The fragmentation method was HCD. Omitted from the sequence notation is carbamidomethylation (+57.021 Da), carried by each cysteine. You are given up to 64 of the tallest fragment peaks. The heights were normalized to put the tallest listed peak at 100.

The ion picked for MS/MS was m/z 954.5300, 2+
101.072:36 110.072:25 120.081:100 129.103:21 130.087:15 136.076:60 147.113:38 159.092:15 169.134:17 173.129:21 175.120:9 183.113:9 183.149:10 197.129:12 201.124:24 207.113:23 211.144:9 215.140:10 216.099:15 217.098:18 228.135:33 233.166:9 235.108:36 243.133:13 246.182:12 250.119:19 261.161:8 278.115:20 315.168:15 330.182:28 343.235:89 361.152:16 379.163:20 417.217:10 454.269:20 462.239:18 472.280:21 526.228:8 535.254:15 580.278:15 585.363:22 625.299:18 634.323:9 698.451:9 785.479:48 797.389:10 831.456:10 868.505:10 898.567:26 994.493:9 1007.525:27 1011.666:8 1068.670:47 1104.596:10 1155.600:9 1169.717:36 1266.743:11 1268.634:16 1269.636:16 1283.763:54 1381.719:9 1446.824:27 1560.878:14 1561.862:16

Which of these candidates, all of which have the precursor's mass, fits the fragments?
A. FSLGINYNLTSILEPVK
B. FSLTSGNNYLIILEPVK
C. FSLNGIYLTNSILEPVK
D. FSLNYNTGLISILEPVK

Choose D, FSLNYNTGLISILEPVK. Totals of matched b and y ions: 9 for A, 8 for B, 11 for C and 16 for D.

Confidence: 99%
Peak annotations: y1 at 147.11, y2 at 246.18, y3 at 343.24, y4 at 472.28, y5 at 585.36, y6 at 698.45, y7 at 785.48, y8 at 898.57, y10 at 1068.67, y11 at 1169.72, y12 at 1283.76, y13 at 1446.82, y14 at 1560.88, b2 at 235.11, b4 at 462.24, b5 at 625.30, y1-18 at 129.10, y1-17 at 130.09, y4-18 at 454.27, y12-17 at 1266.74, b2-18 at 217.10, b3-18 at 330.18, a2 at 207.11, int PV-28 at 169.13, int SL-28 at 173.13, int SL-18 at 183.11, int PV at 197.13, int SL at 201.12, int LE-28 at 215.14, int NT at 216.10, int LN at 228.14, int LE at 243.13, int NY-28 at 250.12, int NY at 278.12, int SLN at 315.17, int YNT-18 at 361.15, int YNT at 379.16, F immonium at 120.08, Y immonium at 136.08